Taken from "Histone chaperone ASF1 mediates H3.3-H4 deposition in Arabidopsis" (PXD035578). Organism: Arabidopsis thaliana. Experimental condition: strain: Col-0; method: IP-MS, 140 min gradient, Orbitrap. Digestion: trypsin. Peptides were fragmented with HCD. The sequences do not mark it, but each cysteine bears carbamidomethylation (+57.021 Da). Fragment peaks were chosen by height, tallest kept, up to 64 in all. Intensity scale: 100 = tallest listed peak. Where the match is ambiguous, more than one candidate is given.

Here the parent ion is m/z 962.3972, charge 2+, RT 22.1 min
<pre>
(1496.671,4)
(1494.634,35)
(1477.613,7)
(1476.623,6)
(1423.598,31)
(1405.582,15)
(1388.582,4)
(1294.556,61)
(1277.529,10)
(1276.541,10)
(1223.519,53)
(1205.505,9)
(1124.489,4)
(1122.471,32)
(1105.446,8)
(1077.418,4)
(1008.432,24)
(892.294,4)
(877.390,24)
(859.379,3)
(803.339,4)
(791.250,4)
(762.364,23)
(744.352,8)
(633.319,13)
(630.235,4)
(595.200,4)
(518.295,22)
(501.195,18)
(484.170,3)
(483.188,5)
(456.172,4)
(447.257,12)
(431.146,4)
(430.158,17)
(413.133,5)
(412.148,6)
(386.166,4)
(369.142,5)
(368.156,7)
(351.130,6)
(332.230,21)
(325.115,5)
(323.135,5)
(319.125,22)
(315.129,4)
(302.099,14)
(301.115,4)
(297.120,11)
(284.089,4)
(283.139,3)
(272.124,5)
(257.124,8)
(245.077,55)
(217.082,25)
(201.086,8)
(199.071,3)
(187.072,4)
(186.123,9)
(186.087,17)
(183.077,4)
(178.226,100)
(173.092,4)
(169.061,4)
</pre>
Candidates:
1. DEGQAEATNMDEDADGKK: 99%
Monoisotopic mass: 1922.7800 Da
Precursor mass error: -0.1 ppm
Matched intensity: 77%
Observed mass: 1922.780 Da
Order not fixed by the main ion series: D1-E2, G16-K18
Matched peaks:
<pre>
(1496.671,4) (unknown)
(1494.634,35) (y14)
(1477.613,7) (y14-NH3)
(1476.623,6) (y14-H2O)
(1423.598,31) (y13)
(1405.582,15) (y13-H2O)
(1388.582,4) (unknown)
(1294.556,61) (y12)
(1277.529,10) (y12-NH3)
(1276.541,10) (y12-H2O)
(1223.519,53) (y11)
(1205.505,9) (y11-H2O)
(1124.489,4) (unknown)
(1122.471,32) (y10)
(1105.446,8) (y10-NH3)
(1077.418,4) (unknown)
(1008.432,24) (y9)
(892.294,4) (unknown)
(877.390,24) (y8)
(859.379,3) (y8-H2O)
(803.339,4) (y15-NH3++)
(791.250,4) (unknown)
(762.364,23) (y7)
(744.352,8) (y7-H2O)
(633.319,13) (y6)
(630.235,4) (b6)
(595.200,4) (unknown)
(518.295,22) (y5)
(501.195,18) (b5)
(484.170,3) (b5-NH3)
(483.188,5) (b5-H2O)
(456.172,4) (unknown)
(447.257,12) (y4)
(431.146,4) (unknown)
(430.158,17) (b4)
(413.133,5) (b4-NH3)
(412.148,6) (b4-H2O)
(386.166,4) (int(EGQA))
(369.142,5) (unknown)
(368.156,7) (unknown)
(351.130,6) (unknown)
(332.230,21) (y3)
(325.115,5) (unknown)
(323.135,5) (unknown)
(319.125,22) (unknown)
(315.129,4) (int(EGQ))
(302.099,14) (b3)
(301.115,4) (unknown)
(297.120,11) (int(EGQ-H2O))
(284.089,4) (b3-H2O)
(283.139,3) (unknown)
(272.124,5) (int(AEA))
(257.124,8) (int(GQA))
(245.077,55) (b2)
(217.082,25) (a2)
(201.086,8) (int(AE))
(199.071,3) (unknown)
(187.072,4) (int(EG))
(186.123,9) (int(GK))
(186.087,17) (int(GQ))
(183.077,4) (int(AE-H2O))
(178.226,100) (unknown)
(173.092,4) (int(AT))
(169.061,4) (int(EG-H2O))
</pre>